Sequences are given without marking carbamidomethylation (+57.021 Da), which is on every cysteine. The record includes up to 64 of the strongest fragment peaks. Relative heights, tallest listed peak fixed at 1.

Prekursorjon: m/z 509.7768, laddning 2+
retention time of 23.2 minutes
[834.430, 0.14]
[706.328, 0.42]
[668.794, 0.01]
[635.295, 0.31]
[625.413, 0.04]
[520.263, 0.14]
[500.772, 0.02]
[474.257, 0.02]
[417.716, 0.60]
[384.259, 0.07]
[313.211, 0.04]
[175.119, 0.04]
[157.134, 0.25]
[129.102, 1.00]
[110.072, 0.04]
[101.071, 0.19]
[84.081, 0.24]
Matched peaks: {"84.08": "K-17 immonium", "157.13": "a2", "175.12": "y1", "384.26": "b4", "417.72": "y7^2", "474.26": "y8^2", "500.77": "precursor-18^2", "520.26": "y4", "635.30": "y5", "706.33": "y6", "834.43": "y7"}
Candidates:
* ALKAN[Deamidated]GCKR | 99%
Modified residues: deamidation on N5 | Monoisotopic mass: 1017.5389 Da | Error: +0.1 ppm | Cleavages seen: 6 of 8 | Protein match: Ribonuclease T (rnt, Q88NW8) | Residues: 97-105 | Taxon: Pseudomonas putida

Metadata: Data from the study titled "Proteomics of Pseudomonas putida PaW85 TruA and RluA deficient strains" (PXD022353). The sample was sourced from Pseudomonas putida KT2440. Sample conditions: strain: PaW85 (KT2440 isogenic); material: whole cells; genotype: rluA deletion; medium: M9 glucose + casamino acids; time: mid-log phase. Proteins were digested with trypsin. Which instrument? LTQ Orbitrap XL.